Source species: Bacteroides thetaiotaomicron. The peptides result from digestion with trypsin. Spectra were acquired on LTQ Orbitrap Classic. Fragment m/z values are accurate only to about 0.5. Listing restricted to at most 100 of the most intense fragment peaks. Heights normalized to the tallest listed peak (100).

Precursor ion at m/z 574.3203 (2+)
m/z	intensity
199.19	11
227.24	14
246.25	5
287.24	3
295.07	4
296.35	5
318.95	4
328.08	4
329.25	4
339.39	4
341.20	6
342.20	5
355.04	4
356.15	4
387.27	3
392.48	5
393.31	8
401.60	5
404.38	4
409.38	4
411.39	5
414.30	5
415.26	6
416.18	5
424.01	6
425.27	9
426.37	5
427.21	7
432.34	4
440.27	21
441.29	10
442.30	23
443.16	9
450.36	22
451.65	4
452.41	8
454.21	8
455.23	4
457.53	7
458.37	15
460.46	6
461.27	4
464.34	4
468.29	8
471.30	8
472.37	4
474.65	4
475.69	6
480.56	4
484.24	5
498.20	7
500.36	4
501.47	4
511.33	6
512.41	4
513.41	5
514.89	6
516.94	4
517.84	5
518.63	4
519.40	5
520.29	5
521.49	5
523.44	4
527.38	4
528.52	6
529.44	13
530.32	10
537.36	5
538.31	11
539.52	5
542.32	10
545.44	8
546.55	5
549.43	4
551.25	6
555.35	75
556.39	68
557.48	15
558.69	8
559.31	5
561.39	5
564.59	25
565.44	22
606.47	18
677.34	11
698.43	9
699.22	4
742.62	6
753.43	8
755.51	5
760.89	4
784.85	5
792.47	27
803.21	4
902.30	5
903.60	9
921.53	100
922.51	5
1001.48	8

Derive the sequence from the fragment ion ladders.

The neutral mass of the precursor (m/z 574.3203, 2+) is 1146.626 Da.

Stepping through the y ions from the C-terminus, beginning from water plus a proton (19.018):
y2 246.25: +227.23 = perhaps A + R, or K/Q + V, or L/I + N (order unknown)
y3 393.31: +147.06 = F
y4 450.36: +57.05 = G
y5 549.43: +99.07 = V
y6 606.47: +57.04 = G
y7 677.34: +70.87 = A
y8 792.47: +115.13 = D
y9 921.53: +129.06 = E
From: last y ion; to: whole peptide (MH+); difference: 226.10 = perhaps E + P, or L/I + L/I (order unknown)

The b series is read from the N-terminus and starts from a proton (1.007):
b2 227.24: +226.23 = perhaps E + P, or L/I + L/I (order unknown)
b4 471.30: +244.06 = perhaps D + E, or F + P, or L/I + M, or M(+15.99) + P (order unknown)
b5 542.32: +71.02 = A
b? 698.43: +156.11 = perhaps R, or G + V (order unknown)
b? 755.51: +57.08 = G
Delta mass, final b ion to full peptide (MH+ minus water): 374.11 = a stretch that the mass alone does not identify

Result: [226.23 Da]EDAGVGF[227.23 Da], incomplete where a mass is shown.

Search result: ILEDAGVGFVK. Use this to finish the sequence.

The gap of 226.23 is IL, calculated 226.168.
The gap of 227.23 is VK, calculated 227.163.
The whole peptide comes to 1146.628 Da, against 1146.626 measured.

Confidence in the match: 99%
Peak annotations:
ion	m/z
a_2	199.19
b_2	227.24
y_2	246.25
y_3	393.31
y_4-H2O	432.34
y_4	450.36
y_9-H2O^2	452.41
b_4	471.30
b_5	542.32
y_5	549.43
y_6	606.47
y_7	677.34
b_7	698.43
b_8	755.51
y_8	792.47
y_9-H2O	903.60
y_9	921.53
y_9+i	922.51